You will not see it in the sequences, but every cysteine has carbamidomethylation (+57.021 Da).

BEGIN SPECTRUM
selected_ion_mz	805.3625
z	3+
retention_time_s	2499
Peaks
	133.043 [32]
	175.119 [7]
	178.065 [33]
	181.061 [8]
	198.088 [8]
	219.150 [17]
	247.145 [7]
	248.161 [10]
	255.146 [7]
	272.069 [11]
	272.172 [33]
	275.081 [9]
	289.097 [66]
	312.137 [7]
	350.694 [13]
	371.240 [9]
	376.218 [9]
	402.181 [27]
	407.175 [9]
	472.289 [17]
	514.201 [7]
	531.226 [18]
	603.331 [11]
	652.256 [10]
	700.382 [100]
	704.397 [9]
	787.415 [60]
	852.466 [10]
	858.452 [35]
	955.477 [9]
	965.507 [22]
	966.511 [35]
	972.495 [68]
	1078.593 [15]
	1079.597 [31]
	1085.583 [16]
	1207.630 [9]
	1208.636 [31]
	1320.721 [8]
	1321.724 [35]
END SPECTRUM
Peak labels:
| m/z | ion |
|---|---|
| 175.119 | y1+ |
| 272.172 | y2+ |
| 371.240 | y3+ |
| 472.289 | y4+ |
| 603.331 | y5+ |
| 700.382 | y6+ |
| 350.694 | y6++ |
| 787.415 | y7+ |
| 858.452 | y8+ |
| 972.495 | y9+ |
| 1085.583 | y10+ |
| 247.145 | b2+ |
| 407.175 | b3+ |
| 652.256 | b5+ |
| 255.146 | y2-NH3+ |
| 955.477 | y9-NH3+ |
| 219.150 | a2+ |
| 275.081 | int. CN |
| 133.043 | imm(C(cam)) |
First choice: VFCNMETGETCINASPMTVPR
Confidence: 0.99
Modified residues: only the fixed ones; Calculated monoisotopic mass: 2413.0535 Da; Explained intensity: 53%; Backbone bonds with an ion: 13 of 20; Protein match: Collagen alpha-1(III) chain (Col3a1, P08121); Location: 1290-1310
Apparently also in the isolation window: CQLEINFNTLQTK/2 at m/z 804.91, with y2+ 248.161, b2+ 289.097, y3+ 376.218, b3+ 402.181, b4+ 531.226, y6+ 704.397, y8+ 965.507, y9+ 1078.593, y10+ 1207.630, y11+ 1320.721

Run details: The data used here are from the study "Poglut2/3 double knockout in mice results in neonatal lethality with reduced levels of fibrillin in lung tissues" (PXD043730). Taxonomy: Mus musculus. Digestion: trypsin. Acquisition details: instrument Q Exactive, fragmentation HCD.